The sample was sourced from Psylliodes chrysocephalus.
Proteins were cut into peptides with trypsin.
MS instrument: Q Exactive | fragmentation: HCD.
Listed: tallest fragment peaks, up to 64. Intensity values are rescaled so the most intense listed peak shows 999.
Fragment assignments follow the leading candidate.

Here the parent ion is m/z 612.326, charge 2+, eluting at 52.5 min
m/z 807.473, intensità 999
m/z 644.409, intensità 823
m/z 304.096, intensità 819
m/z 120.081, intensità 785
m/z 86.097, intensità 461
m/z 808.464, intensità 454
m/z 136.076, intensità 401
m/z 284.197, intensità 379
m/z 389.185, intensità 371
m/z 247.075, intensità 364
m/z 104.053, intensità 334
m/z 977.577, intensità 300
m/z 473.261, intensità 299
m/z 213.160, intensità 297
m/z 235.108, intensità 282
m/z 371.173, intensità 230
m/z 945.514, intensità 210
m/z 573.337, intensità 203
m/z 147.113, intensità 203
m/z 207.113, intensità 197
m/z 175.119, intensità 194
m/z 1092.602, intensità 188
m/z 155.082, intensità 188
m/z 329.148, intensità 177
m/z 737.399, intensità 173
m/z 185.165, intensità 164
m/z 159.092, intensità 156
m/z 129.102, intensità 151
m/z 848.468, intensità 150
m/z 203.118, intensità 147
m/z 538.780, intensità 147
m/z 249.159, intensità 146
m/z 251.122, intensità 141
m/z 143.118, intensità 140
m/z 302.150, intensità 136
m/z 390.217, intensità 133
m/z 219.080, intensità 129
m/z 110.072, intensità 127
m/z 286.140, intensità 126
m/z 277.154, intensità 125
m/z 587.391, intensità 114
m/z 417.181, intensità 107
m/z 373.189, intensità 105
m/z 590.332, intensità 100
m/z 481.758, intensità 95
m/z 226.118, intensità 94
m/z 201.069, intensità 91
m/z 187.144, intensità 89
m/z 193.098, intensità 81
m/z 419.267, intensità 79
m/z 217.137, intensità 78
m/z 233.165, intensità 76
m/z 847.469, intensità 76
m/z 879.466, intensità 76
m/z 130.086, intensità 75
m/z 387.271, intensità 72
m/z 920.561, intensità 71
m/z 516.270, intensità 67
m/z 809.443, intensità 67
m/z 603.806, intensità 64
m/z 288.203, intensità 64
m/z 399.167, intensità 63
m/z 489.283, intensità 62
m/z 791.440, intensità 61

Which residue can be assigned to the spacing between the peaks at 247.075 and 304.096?
The spacing comes out at 57.021. That corresponds to glycine (G), residue mass 57.021.

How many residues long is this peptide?
It contains 11 residues.

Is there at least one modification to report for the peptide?
The answer is no.

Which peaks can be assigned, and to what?
ion	m/z
y1 +R	175.119
y2 +I	288.203
y3 +V	387.271
y5 +SI	587.391
y6 +G	644.409
y7 +Y	807.473
y8 +L	920.561
y9 +G	977.577
y10 +D	1092.602
b2 +MD	247.075
b3 +G	304.096
b4 +L	417.181
b4-H2O	399.167
a2	219.080
a4	389.185
internal IV-CO	185.165
internal IV	213.160
internal LY-CO	249.159
internal LY	277.154
internal DGL	286.140
imm(L/I)	86.097
imm(M)	104.053
imm(Y)	136.076

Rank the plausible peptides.
MDGLYGSIVIR - 0.99

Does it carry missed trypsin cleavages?
It has none.

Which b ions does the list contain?
b2, b3 and b4.

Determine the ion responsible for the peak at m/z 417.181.
The identity of the m/z 417.181 peak is b4: the first 4 residues (MDGL), charge 1+.

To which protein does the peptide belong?
Laccase 2 (PSYICH_LOCUS2118, A0A9P0CHY9), residues 256 to 266.